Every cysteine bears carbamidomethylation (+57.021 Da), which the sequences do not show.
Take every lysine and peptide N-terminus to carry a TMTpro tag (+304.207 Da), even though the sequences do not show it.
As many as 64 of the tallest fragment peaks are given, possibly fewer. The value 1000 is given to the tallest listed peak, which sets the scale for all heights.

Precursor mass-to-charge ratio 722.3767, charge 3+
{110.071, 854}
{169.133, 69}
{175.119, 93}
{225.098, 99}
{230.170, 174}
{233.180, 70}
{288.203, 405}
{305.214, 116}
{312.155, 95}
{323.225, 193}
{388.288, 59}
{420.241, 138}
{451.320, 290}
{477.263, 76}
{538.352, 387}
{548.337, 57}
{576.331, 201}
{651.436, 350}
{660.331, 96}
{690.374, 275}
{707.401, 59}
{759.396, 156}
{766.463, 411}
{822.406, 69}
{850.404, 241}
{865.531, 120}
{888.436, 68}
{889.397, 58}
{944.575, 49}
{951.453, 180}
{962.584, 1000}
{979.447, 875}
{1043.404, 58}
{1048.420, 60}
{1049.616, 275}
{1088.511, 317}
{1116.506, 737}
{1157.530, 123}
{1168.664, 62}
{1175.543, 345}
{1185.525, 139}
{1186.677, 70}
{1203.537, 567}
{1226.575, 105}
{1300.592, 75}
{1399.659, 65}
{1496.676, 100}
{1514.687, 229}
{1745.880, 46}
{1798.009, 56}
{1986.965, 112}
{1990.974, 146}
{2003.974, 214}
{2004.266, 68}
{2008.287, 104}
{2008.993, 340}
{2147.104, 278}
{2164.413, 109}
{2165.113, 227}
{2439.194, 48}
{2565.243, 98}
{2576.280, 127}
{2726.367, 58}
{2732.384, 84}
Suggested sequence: N(deam)GVNCEHSPVDLSK, 99%
Calculated monoisotopic mass: 2164.1080 Da
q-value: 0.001
Organism: Rattus norvegicus
Order not fixed by the main ion series: none
Peak identities: 451.320 (y(1) +K), 538.352 (y(2) +S), 651.436 (y(3) +L), 766.463 (y(4) +D), 865.531 (y(5) +V), 962.584 (y(6) +P), 1049.616 (y(7) +S), 1186.677 (y(8) +H), 1745.880 (y(13)), 420.241 (b(1) +N(deam)), 477.263 (b(2) +G), 576.331 (b(3) +V), 690.374 (b(4) +N), 850.404 (b(5) +C), 979.447 (b(6) +E), 1116.506 (b(7) +H), 1203.537 (b(8) +S), 1300.592 (b(9) +P), 1399.659 (b(10) +V), 1514.687 (b(11) +D), 944.575 (y(6)-H2O), 1168.664 (y(8)-H2O), 1185.525 (b(8)-H2O), 1496.676 (b(11)-H2O), 548.337 (a(3)), 822.406 (a(5)), 951.453 (a(6)), 1088.511 (a(7)), 1175.543 (a(8)), 2165.113 (p), 225.098 (int(HS)), 312.155 (int(PVD)), 110.071 (imm. H), 305.214 (whole tag)

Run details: Taxon: Rattus norvegicus. Recorded for this sample: material: hippocampus; time: young adult (8 weeks old at start); tmt mix: ethanol gavage and water gavage rats; fraction: 17. enzyme=trypsin. Source instrument: Q Exactive HF.